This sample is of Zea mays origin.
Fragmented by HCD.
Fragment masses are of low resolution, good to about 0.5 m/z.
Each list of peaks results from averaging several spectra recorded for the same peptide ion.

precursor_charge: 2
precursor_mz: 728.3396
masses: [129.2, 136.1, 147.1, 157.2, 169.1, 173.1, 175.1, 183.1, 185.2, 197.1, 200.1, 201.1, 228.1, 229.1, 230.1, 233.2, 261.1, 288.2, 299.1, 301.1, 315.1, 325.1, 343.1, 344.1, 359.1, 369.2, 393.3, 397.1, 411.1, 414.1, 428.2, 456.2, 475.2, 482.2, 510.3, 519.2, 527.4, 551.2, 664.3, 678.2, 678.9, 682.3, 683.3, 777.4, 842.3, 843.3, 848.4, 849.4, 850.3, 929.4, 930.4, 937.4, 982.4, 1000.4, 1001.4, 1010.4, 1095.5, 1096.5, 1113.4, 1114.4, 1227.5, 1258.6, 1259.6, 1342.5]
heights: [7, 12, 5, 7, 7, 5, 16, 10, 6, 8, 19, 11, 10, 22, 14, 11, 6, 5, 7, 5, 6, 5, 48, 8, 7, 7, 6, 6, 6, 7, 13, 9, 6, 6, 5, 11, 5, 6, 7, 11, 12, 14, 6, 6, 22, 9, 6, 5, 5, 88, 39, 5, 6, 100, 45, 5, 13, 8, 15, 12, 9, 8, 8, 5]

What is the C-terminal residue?
Arginine, R.

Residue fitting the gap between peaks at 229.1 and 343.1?
A residue mass of 114.0, that of asparagine (N), matches the observed gap of 114.0.

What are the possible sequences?
1) LDNLASC(cam)YC(cam)ALR (near certain, 99%)

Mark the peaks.
y1 = 175.1, y2 = 288.2, y3 = 359.1, y4 = 519.2, y5 = 682.3, y6 = 842.3, y7 = 929.4, y8 = 1000.4, y9 = 1113.4, y10 = 1227.5, y11 = 1342.5, b2 = 229.1, b3 = 343.1, b4 = 456.2, b5 = 527.4, b8 = 937.4, y1-H2O = 157.2, y5-H2O = 664.3, y8-H2O = 982.4, y9-H2O = 1095.5, b3-H2O = 325.1, b5-NH3 = 510.3, a3 = 315.1, a4 = 428.2, immonium Y = 136.1, y5 isotope = 683.3, y6 isotope = 843.3, y7 isotope = 930.4, y8 isotope = 1001.4, y9 isotope = 1114.4

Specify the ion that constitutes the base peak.
For m/z 1000.4, the assignment is y8: the last 8 residues (ASCYCALR), charge 1+.

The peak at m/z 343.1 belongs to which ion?
m/z 343.1 is due to b3, that is, the first 3 residues (LDN), charge 1+.

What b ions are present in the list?
b2, b3, b4, b5 and b8.

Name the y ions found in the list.
y1, y2, y3, y4, y5, y6, y7, y8, y9, y10 and y11.